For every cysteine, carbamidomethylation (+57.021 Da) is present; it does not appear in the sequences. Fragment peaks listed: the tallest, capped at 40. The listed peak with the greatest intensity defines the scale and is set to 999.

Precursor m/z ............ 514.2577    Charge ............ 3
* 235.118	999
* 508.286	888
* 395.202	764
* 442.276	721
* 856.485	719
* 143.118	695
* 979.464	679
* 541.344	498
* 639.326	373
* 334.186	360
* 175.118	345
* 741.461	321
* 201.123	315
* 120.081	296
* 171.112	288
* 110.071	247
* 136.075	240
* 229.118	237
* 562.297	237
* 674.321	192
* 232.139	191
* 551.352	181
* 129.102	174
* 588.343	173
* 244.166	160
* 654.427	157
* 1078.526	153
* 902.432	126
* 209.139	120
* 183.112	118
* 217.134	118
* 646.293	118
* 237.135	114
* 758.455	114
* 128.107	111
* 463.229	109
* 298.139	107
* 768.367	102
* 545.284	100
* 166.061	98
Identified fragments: H immonium (110.07), Y immonium (136.08), y1 (175.12), a2 (201.12), int. HV-CO (209.14), b2 (229.12), y2 (232.14), int. PH (235.12), int. HV (237.14), int. PHV (334.19), y3 (395.20), b4 (463.23), y4 (508.29), int. PHVPN (545.28), b5 (562.30), y5 (639.33), int. PHVPNE (674.32), y6 (768.37), b8 (902.43), y8 (979.46), y9 (1078.53)
Candidate sequences:
1. IDPHVPNEMLYGR - 99%
Theoretical neutral mass: 1539.7504 Da | Bonds covered: 9 of 12 | Source protein: Glutathione S-transferase LANCL1 (Lancl1, O89112) | Precursor neutral mass: 1539.751 Da | Order taken from the database: I1-D2, P3-H4, P6-N7
Probable second peptide in the scan: AVDSLVPIGR [z=2] - b2 (171.11), y4 (442.28), y5 (541.34), y6 (654.43), y7 (741.46), y8 (856.49)

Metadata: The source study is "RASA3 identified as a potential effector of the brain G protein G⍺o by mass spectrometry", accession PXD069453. Material from Mus musculus was analysed. Sample conditions: material: whole brain lysate immunoprecipitate; treatment: anti-Gαo IP, GDP; dose: 100 µM nucleotide; extract: gel plug in-gel tryptic digest. Proteins were cut into peptides with trypsin. The mass spectrometer used was Q Exactive Plus, with HCD as the fragmentation method.